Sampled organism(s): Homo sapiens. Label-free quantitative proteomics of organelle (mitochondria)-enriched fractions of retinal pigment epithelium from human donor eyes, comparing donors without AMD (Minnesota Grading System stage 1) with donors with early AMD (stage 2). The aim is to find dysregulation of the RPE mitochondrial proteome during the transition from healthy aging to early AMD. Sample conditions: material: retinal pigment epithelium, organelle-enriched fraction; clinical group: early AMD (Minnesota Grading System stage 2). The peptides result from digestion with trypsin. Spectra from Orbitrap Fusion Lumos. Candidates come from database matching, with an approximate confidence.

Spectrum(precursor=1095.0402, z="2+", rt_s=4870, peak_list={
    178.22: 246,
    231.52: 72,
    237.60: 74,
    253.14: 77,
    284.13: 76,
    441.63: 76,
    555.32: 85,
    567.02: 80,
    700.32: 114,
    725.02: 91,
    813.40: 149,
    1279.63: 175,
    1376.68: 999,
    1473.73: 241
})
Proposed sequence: EEPSSGLLPPPSSPMPSPTPGK
Confidence: 0.60
Alternatives: other (0.40)
Observed mass: 2188.066 Da
Fragment annotation: 700.32 (b7) | 813.40 (b8) | 1279.63 (y13) | 1376.68 (y14)